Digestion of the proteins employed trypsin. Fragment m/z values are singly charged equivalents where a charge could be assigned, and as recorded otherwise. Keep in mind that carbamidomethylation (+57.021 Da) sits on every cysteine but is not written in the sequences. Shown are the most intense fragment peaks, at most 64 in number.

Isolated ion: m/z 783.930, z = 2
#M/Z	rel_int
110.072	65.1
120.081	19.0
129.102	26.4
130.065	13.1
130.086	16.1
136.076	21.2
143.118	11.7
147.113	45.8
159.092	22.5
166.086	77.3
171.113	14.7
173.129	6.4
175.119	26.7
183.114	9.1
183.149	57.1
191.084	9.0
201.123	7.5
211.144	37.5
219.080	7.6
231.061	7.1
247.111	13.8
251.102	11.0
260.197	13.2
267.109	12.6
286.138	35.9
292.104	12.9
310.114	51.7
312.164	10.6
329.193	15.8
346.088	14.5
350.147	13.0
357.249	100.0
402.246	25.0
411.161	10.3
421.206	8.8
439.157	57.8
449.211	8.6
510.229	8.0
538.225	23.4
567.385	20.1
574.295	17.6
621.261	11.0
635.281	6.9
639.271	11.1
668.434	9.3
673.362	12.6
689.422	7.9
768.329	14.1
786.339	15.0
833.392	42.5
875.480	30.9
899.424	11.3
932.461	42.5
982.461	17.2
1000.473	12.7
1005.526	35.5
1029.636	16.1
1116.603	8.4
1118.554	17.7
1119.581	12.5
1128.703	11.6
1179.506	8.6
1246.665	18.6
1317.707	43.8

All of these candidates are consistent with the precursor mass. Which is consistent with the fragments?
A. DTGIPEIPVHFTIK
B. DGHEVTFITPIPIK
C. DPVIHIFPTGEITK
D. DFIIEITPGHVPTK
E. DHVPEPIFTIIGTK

DGHEVTFITPIPIK, labeled B. Matched b and y ion counts: 2 for A, 14 for B, 1 for C, 1 for D and 2 for E.

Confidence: 99%
Fragment assignments: 147.113 y1+ +K, 260.197 y2+ +I, 357.249 y3+ +P, 567.385 y5+ +PI, 668.434 y6+ +T, 1029.636 y9+ +TFI, 1128.703 y10+ +V, 310.114 b3+ +DGH, 439.157 b4+ +E, 538.225 b5+ +V, 639.271 b6+ +T, 786.339 b7+ +F, 899.424 b8+ +I, 1000.473 b9+ +T, 129.102 y1-H2O+, 130.086 y1-NH3+, 292.104 b3-H2O+, 621.261 b6-H2O+, 768.329 b7-H2O+, 982.461 b9-H2O+, 411.161 a4+, 510.229 a5+, 110.072 imm(H), 120.081 imm(F)